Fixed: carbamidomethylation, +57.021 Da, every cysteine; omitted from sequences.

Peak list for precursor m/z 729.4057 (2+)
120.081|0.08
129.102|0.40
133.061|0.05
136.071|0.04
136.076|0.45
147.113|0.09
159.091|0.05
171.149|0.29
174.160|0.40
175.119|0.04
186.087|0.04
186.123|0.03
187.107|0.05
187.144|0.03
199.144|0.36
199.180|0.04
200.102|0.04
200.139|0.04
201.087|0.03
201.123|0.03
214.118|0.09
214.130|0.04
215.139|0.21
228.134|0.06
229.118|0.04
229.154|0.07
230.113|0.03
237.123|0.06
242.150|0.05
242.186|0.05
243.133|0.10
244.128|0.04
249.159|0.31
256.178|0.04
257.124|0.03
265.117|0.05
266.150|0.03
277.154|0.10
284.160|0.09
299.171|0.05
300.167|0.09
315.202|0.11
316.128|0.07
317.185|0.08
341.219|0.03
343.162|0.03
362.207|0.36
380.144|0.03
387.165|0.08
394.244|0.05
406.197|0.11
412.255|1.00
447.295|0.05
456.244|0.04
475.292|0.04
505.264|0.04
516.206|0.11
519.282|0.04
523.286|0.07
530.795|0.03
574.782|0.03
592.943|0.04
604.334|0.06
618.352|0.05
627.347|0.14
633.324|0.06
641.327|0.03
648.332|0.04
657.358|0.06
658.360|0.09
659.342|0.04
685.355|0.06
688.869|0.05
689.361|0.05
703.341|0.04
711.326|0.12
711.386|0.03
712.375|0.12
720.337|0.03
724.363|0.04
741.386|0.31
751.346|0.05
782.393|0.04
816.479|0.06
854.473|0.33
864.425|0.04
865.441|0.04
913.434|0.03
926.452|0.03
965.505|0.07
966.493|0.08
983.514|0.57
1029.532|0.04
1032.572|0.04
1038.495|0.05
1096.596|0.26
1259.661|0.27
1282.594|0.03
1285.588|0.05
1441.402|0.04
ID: VVYIELNSQPPAK
Probability: 99%
Other candidates: nothing close
Formula: C67H108N16O20
Monoisotopic mass: 1456.7926 Da
Precursor mass error: +2.9 ppm
Intensity explained: 64%
Backbone bonds with an ion: 9 of 12
Ion assignments: 129.102 y1-H2O; 136.076 imm. Y; 147.113 y1; 171.149 a2; 199.144 b2; 200.139 y2-H2O; 201.123 y2-NH3; 215.139 IE-CO internal; 228.134 LN internal; 243.133 IE internal; 249.159 YI-CO internal; 266.150 PPA internal; 277.154 YI internal; 315.202 y3; 362.207 b3; 394.244 y4-H2O; 406.197 YIE internal; 412.255 y4; 447.295 a4; 475.292 b4; 505.264 VYIE internal; 519.282 YIEL internal; 523.286 y5-NH3; 604.334 b5; 627.347 y6; 724.363 y7-NH3; 741.386 y7; 854.473 y8; 965.505 y9-H2O; 966.493 y9-NH3; 983.514 y9; 1029.532 b9-NH3; 1096.596 y10; 1259.661 y11

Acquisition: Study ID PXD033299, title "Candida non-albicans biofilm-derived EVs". Sample source (organism): Lodderomyces parapsilosis CDC317. Sample details: strain: CDC 317 (ATCC MYA-4646); material: biofilm-derived extracellular vesicles; medium: RPMI 1640; time: 48 h biofilm; setting: biofilm in roller bottles, 37 °C. The proteins underwent trypsin digestion. Which instrument? Q Exactive.